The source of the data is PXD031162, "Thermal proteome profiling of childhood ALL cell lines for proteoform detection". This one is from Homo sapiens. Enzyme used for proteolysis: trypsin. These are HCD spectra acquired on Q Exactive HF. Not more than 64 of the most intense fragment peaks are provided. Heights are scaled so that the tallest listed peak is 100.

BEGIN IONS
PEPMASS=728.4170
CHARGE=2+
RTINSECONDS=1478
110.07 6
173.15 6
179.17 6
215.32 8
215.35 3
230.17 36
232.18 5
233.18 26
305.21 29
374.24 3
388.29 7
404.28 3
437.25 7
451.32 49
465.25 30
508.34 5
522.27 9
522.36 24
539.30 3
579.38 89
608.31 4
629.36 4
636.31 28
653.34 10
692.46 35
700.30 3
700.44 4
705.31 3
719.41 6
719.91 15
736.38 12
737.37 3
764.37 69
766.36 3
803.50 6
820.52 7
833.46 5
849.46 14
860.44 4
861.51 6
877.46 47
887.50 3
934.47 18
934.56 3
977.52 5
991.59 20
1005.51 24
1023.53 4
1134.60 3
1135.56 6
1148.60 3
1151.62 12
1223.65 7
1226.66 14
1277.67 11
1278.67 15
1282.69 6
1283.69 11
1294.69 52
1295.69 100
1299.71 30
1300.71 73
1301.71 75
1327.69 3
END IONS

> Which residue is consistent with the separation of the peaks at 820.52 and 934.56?
Taking the difference yields 114.04, in agreement with asparagine (N), residue mass 114.04.

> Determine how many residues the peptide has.
8 residues long.

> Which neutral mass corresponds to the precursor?
With 1.00728 as the proton mass, (m/z − 1.00728) × 2 = 1454.819 Da.

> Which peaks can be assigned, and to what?
451.32 = y1 +K[TMTpro] | 522.36 = y2 +A | 579.38 = y3 +G | 692.46 = y4 +I | 820.52 = y5 +Q | 934.56 = y6 +N | 991.59 = y7 +G | 465.25 = b1 +[TMTpro]-C[Carbamidomethyl] | 522.27 = b2 +G | 636.31 = b3 +N | 764.37 = b4 +Q | 877.46 = b5 +I | 934.47 = b6 +G | 1005.51 = b7 +A | 803.50 = y5-NH3 | 437.25 = a1 | 608.31 = a3 | 736.38 = a4 | 849.46 = a5 | 977.52 = a7 | 719.41 = p-H2O++ | 719.91 = p-NH3++ | 305.21 = intact tag

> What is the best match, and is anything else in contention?
[TMTpro]-C[Carbamidomethyl]GNQIGAK[TMTpro] [firm, 99%]

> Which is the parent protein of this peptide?
Tubulin beta-3 chain (TUBB3, Q13509), residues 12 to 19 (other genes whose proteins hold it: 8).